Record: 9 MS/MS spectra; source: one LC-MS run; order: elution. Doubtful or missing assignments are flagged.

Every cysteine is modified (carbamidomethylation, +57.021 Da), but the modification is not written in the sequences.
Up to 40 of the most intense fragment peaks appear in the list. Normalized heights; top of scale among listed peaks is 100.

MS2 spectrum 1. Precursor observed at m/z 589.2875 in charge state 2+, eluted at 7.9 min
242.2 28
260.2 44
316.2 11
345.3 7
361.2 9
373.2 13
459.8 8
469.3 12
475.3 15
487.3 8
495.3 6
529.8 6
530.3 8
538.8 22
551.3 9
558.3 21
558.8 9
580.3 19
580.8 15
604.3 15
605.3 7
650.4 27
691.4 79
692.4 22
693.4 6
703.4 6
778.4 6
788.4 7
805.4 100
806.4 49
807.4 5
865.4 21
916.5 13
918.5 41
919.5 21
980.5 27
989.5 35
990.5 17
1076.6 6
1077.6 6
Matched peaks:
361.2  y3
475.3  y4
604.3  y5
691.4  y6
805.4  y7
918.5  y8
459.8  y8^2
989.5  y9
495.3  y9^2
1076.6  y10
538.8  y10^2
260.2  b3
373.2  b4
487.3  b5
703.4  b7
916.5  b9
788.4  y7-NH3
529.8  y10-H2O^2
242.2  b3-H2O
469.3  b5-H2O
345.3  a4
580.3  p-H2O^2
605.3  y5+i
692.4  y6+i
806.4  y7+i
919.5  y8+i
990.5  y9+i
Likeliest peptide: TSALNSENVDK
Estimated probability: 99%
Elemental formula: C47H80N14O21
Theoretical neutral mass: 1176.5622 Da
Error: -1.5 ppm
Termini: one end was not made by the enzyme

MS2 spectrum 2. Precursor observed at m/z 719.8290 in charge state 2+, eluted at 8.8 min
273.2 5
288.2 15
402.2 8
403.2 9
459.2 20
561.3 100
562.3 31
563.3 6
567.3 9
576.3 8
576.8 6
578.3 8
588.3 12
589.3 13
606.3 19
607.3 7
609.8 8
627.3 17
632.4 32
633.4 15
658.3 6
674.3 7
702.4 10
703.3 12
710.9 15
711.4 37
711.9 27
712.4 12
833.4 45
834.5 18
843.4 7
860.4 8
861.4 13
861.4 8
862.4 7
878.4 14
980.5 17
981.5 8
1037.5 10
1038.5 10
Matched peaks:
561.3  y5
632.4  y6
833.4  y8
980.5  y9
1037.5  y10
576.3  y11^2
288.2  b3
402.2  b4
459.2  b5
606.3  b6
878.4  b9
567.3  y11-H2O^2
588.3  b6-H2O
589.3  b6-NH3
703.3  b7-NH3
860.4  b9-H2O
861.4  b9-NH3
578.3  a6
702.4  b7-H2O or y7-NH3
710.9  p-H2O^2
562.3  y5+i
607.3  b6+i
633.4  y6+i
834.5  y8+i
981.5  y9+i
Likeliest peptide: ADTNGFNSAPSTTR
Estimated probability: 90%
Elemental formula: C58H91N19O24
Theoretical neutral mass: 1437.6484 Da
Error: -3.5 ppm
Termini: one end was not made by the enzyme

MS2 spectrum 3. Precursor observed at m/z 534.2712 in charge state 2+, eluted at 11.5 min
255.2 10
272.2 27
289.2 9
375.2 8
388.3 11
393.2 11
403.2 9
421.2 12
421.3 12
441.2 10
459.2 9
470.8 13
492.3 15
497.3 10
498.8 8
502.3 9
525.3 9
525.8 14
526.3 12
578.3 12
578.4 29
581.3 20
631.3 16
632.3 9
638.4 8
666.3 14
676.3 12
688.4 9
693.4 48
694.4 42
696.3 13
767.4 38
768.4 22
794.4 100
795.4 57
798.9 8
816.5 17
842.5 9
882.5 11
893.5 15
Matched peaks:
578.4  y5
693.4  y6
794.4  y7
893.5  y8
375.2  b4
666.3  a7
676.3  b7-H2O or y6-NH3
525.3  p-H2O^2
795.4  y7+i
Likeliest peptide: SSVTDGFVQK
Estimated probability: 99%
Elemental formula: C46H74N12O17
Theoretical neutral mass: 1066.5295 Da
Error: -1.5 ppm
Termini: one end was not made by the enzyme

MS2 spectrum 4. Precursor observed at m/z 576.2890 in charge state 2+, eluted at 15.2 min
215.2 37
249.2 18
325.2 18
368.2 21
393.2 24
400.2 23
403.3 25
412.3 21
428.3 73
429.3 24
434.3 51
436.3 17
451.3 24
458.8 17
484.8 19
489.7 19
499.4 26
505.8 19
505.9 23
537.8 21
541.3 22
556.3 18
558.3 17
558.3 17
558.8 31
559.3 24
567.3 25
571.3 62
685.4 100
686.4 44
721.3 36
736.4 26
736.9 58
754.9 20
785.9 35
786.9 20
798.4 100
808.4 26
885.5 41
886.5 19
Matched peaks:
571.3  b5
685.4  b6
798.4  b7
885.5  b8
249.2  y2-H2O
368.2  b3-NH3
567.3  p-H2O^2
686.4  b6+i
886.5  b8+i
Likeliest peptide: RIDDANISTF
Estimated probability: 50%

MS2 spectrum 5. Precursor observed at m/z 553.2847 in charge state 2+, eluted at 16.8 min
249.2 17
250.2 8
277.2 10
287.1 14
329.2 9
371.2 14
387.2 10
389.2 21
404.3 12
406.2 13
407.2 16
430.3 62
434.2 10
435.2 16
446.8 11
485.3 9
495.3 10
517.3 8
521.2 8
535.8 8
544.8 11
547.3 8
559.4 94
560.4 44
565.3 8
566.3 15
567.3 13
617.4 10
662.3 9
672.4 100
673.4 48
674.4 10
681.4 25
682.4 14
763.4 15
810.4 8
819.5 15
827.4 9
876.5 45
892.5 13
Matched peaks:
430.3  y4
559.4  y5
672.4  y6
819.5  y7
876.5  y8
287.1  b3
434.2  b4
547.3  b5
406.2  a4
560.4  y5+i
673.4  y6+i
Likeliest peptide: DNGFIEGVVR
Estimated probability: 99%
Elemental formula: C48H76N14O16
Theoretical neutral mass: 1104.5564 Da
Error: -1.4 ppm
Termini: one end was not made by the enzyme

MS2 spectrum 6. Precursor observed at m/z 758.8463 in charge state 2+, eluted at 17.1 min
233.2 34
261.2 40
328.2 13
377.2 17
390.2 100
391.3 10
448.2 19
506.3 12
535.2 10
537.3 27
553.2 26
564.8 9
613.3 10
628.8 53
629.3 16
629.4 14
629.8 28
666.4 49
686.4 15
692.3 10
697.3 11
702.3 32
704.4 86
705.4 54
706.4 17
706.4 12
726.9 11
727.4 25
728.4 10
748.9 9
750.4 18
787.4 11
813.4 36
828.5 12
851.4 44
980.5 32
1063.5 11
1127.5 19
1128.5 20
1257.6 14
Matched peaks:
377.2  y3
506.3  y4
704.4  y6
851.4  y7
980.5  y8
1127.5  y9
628.8  y10^2
702.3  y11^2
261.2  b2
390.2  b3
537.3  b4
666.4  b5
813.4  b6
686.4  y6-H2O
233.2  a2
391.3  b3+i
Likeliest peptide: LFEFEM(ox)PTETEK
Estimated probability: 99%
Elemental formula: C68H101N13O24S
Theoretical neutral mass: 1515.6803 Da
Error: -1.5 ppm
Termini: one end was not made by the enzyme

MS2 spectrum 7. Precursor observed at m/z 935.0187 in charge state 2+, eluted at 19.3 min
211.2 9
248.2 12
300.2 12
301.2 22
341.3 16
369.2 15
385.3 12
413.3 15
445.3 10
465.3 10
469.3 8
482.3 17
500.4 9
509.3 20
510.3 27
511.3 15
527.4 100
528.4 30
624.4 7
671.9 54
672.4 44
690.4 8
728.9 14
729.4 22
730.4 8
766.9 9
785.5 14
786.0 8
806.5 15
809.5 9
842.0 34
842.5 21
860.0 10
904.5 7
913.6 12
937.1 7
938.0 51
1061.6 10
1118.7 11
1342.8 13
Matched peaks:
248.2  y2
690.4  y6
904.5  y8
1342.8  y13
671.9  y13^2
728.9  y14^2
785.5  y15^2
842.0  y16^2
300.2  b3
413.3  b4
527.4  b5
624.4  b6
809.5  b8
509.3  b5-H2O
510.3  b5-NH3
385.3  a4
528.4  b5+i
Likeliest peptide: SVLLNPQGGVVDDTIITK
Estimated probability: 99%
Elemental formula: C82H141N21O28
Theoretical neutral mass: 1868.0255 Da
Error: -1.4 ppm
Termini: one end was not made by the enzyme

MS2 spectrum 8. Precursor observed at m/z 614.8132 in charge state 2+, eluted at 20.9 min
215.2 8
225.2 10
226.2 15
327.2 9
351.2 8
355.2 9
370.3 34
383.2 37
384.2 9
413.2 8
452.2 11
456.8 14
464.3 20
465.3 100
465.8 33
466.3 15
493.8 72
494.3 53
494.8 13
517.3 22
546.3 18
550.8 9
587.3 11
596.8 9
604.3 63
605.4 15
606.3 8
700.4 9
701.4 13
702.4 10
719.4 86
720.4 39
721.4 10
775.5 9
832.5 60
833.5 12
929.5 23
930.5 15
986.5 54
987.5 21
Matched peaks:
370.3  y3
517.3  y4
604.3  y5
719.4  y6
832.5  y7
929.5  y8
465.3  y8^2
986.5  y9
493.8  y9^2
701.4  y6-H2O
225.2  b2-H2O
226.2  b2-NH3
215.2  a2
605.4  y5+i
720.4  y6+i
833.5  y7+i
930.5  y8+i
987.5  y9+i
Likeliest peptide: ELGPLDSFTIH
Estimated probability: 99%
Elemental formula: C56H85N13O18
Theoretical neutral mass: 1227.6136 Da
Error: -1.4 ppm
Termini: one end was not made by the enzyme

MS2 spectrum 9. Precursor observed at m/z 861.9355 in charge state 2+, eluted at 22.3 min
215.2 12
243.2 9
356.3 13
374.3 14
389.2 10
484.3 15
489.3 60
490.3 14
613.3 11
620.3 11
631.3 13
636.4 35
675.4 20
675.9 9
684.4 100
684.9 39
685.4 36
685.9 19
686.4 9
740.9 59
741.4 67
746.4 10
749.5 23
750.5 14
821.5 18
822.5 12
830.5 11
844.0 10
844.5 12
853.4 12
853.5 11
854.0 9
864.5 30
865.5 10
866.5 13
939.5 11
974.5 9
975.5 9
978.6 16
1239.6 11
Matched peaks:
374.3  y3
489.3  y4
636.4  y5
749.5  y6
864.5  y7
1239.6  y10
620.3  y10^2
684.4  y11^2
740.9  y12^2
243.2  b2
356.3  b3
484.3  b4
631.3  b5
746.4  b6
974.5  b8
613.3  b5-H2O
215.2  a2
490.3  y4+i
750.5  y6+i
865.5  y7+i
Likeliest peptide: ELIQM(ox)DLDLFDVQK
Estimated probability: 99%
Elemental formula: C76H123N17O26S
Theoretical neutral mass: 1721.8546 Da
Error: +1.1 ppm
Termini: one end was not made by the enzyme

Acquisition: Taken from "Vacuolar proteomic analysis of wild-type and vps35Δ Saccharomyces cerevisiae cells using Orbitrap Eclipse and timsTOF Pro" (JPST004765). Sample source (organism): Saccharomyces cerevisiae. Recorded for this sample: strain: BY4741; material: isolated vacuoles; genotype: wild type; time: stationary phase. Digestion protease: trypsin. MS2 resolution: low (0.5 m/z tolerance).